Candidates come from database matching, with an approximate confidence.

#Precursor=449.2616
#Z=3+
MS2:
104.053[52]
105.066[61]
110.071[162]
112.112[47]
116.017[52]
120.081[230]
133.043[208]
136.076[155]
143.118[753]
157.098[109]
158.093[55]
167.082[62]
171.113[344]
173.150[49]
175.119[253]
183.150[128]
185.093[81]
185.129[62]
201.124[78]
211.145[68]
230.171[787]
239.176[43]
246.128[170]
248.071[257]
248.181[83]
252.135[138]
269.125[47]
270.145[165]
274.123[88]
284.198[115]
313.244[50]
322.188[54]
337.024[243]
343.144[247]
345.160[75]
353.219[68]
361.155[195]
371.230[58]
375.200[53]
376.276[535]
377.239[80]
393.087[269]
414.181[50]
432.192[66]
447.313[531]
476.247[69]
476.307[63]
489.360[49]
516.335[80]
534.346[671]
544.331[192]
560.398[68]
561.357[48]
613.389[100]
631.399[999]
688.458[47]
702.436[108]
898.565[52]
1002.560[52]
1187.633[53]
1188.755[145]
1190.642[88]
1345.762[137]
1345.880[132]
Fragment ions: 376.276 y1, 447.313 y2, 534.346 y3, 631.399 y4, 702.436 y5, 171.113 b2, 284.198 b3, 371.230 b4, 516.335 y3-H2O, 613.389 y4-H2O, 353.219 b4-H2O, 143.118 a2, 157.098 internal-PS-CO, 167.082 internal-PS-H2O, 185.093 internal-PS, 185.129 internal-IA, 201.124 internal-LS, 246.128 internal-C(+57.02)I-CO, 248.071 internal-SC(+57.02), 274.123 internal-C(+57.02)I, 343.144 internal-LSC(+57.02)-H2O, 345.160 internal-C(+57.02)IA, 361.155 internal-LSC(+57.02), 432.192 internal-SC(+57.02)IA, 133.043 imm C(cam), 230.171 tag ion
Matches:
1. AVLSC(+57.02)IAPSAK(+229.16) - very high
Modifications: carbamidomethylation on C5 and a TMT 6/10/11-plex tag on K11; Chemical formula: C56[13C]4H105N14[15N]O17S; Calculated monoisotopic mass: 1344.7638 Da; Mass error: -0.6 ppm; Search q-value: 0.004; Protein: Condensin complex subunit 3 (NCAPG, Q9BPX3); Residues: 198-208; Organism: Homo sapiens; Measured neutral mass: 1344.763 Da; Residues whose order the peaks leave open: A1-V2, C5-I6

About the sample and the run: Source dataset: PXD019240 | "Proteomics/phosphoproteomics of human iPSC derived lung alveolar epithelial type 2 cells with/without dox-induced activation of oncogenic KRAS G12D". The sample under study is from Homo sapiens. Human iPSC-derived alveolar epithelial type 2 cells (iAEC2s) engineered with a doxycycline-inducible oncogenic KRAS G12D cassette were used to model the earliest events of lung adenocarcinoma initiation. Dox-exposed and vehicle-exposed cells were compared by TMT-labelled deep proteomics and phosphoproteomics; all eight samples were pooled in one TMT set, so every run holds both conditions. Sample details: strain: iPSC line with NKX2-1 GFP and SFTPC tdTomato reporters; material: iPSC-derived alveolar epithelial type 2 cells; genotype: doxycycline-inducible KRAS G12D in AAVS1; extract: whole proteome; tmt mix: doxycycline vs vehicle. Proteolytic enzyme: trypsin. Run on Q Exactive HF-X. Fragments with a clear isotope pattern were recalculated as singly charged ions.